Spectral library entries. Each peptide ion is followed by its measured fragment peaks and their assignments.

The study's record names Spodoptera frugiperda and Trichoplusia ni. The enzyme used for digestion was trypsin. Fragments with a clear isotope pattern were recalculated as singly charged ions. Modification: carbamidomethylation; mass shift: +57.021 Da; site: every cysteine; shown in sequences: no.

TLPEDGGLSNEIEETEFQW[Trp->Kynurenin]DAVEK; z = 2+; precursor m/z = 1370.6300
- 110.0713 | 14;
- 120.0810 | 20 "imm. F";
- 129.1024 | 27 "y1-H2O";
- 130.0862 | 16 "y1-NH3";
- 136.0755 | 17;
- 138.0549 | 13;
- 147.1130 | 30 "y1";
- 175.1190 | 16;
- 183.1492 | 27 "LP-CO internal";
- 184.0734 | 83;
- 187.1439 | 43 "a2";
- 199.1075 | 25 "PE-CO internal";
- 204.0867 | 16;
- 211.1441 | 23 "LP internal";
- 215.1389 | 16 "b2";
- 227.1023 | 48 "PE internal";
- 258.1450 | 34 "y2-H2O";
- 276.1570 | 28 "y2";
- 342.1291 | 100 "PED internal";
- 351.1322 | 33;
- 369.1415 | 40;
- 375.2232 | 16 "y3";
- 446.2612 | 37 "y4";
- 456.1724 | 18 "PEDGG internal";
- 474.2567 | 44;
- 535.1978 | 25;
- 541.2625 | 44;
- 561.2888 | 26 "y5";
- 569.2536 | 25 "PEDGGL internal";
- 751.3572 | 35 "y6";
- 770.3354 | 14;
- 862.3894 | 17 "y7-NH3";
- 879.4156 | 18 "y7";
- 899.3755 | 23;
- 1026.4899 | 38 "y8";
- 1155.5410 | 16 "y9";
- 1256.5657 | 25;
- 1385.6227 | 21 "y11";
- 1514.6635 | 33 "y12";
- 1627.7474 | 18 "y13"
Confidence in the match: good, 90%

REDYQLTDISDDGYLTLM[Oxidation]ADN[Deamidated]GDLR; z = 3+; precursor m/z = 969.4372
- 136.0757 | 81 "imm. Y";
- 175.1189 | 17 "y1";
- 180.1019 | 7;
- 187.1440 | 11 "LT-CO internal";
- 193.0971 | 6;
- 197.1284 | 8 "LT-H2O internal";
- 201.1233 | 8 "IS internal";
- 215.1390 | 9 "LT internal";
- 240.1339 | 9;
- 242.1497 | 12 "QL internal";
- 261.1268 | 7 "LM[Oxidation] internal";
- 288.2028 | 100 "y2";
- 375.1142 | 7 "SDDG internal";
- 401.1774 | 15 "b3";
- 460.2512 | 36 "y4";
- 564.2404 | 7 "b4";
- 575.2783 | 37 "y5";
- 690.3046 | 18 "y6";
- 692.2990 | 29 "b5";
- 761.3413 | 33 "y7";
- 777.3887 | 8 "a6";
- 805.3823 | 20 "b6";
- 844.3779 | 21 "y8-CH4SO";
- 888.4178 | 8 "b7-H2O";
- 906.4304 | 15 "b7";
- 908.3757 | 28 "y8";
- 957.4621 | 15 "y9-CH4SO";
- 1021.4580 | 62 "b8";
- 1058.5095 | 21 "y10-CH4SO";
- 1122.5081 | 22 "y10";
- 1134.5415 | 22 "b9";
- 1171.5959 | 9 "y11-CH4SO";
- 1221.5695 | 7 "b10";
- 1235.5902 | 10 "y11";
- 1336.6014 | 7 "b11";
- 1451.6259 | 10 "b12";
- 1508.6473 | 25 "b13";
- 1643.7177 | 6 "a14";
- 1671.7140 | 10 "b14";
- 1806.7948 | 23
Confidence in the match: firm, 99%

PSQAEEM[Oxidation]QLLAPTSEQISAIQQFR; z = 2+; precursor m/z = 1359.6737
- 169.1334 | 4;
- 175.1191 | 7 "y1";
- 295.1400 | 7 "b3-H2O";
- 313.1504 | 10 "b3";
- 322.1870 | 4 "y2";
- 325.1870 | 7;
- 382.2088 | 4;
- 384.1877 | 8 "b4";
- 460.3123 | 4;
- 495.2189 | 4 "b5-H2O";
- 513.2304 | 11 "b5";
- 578.3069 | 10 "y4";
- 588.3727 | 5;
- 624.2577 | 4 "b6-H2O";
- 642.2710 | 9 "b6";
- 691.3898 | 5 "y5";
- 725.3075 | 4 "b7-CH4SO";
- 762.4285 | 4 "y6";
- 784.4903 | 4;
- 789.3062 | 5 "b7";
- 806.3318 | 5;
- 841.5162 | 7;
- 849.4575 | 14 "y7";
- 917.3647 | 9 "b8";
- 962.5372 | 5 "y8";
- 966.4501 | 6 "b9-CH4SO";
- 988.5861 | 4;
- 1002.4514 | 4 "a9";
- 1030.4512 | 9 "b9";
- 1090.6011 | 7 "y9";
- 1143.5348 | 4 "b10";
- 1306.6736 | 5 "y11";
- 1341.7349 | 7;
- 1486.7552 | 8 "y13-H2O";
- 1504.7745 | 100 "y13";
- 1557.7921 | 4 "y14-H2O";
- 1575.8127 | 46 "y14";
- 1577.8051 | 4;
- 1688.8971 | 28 "y15";
- 1801.9686 | 5 "y16"
Confidence in the match: firm, 99%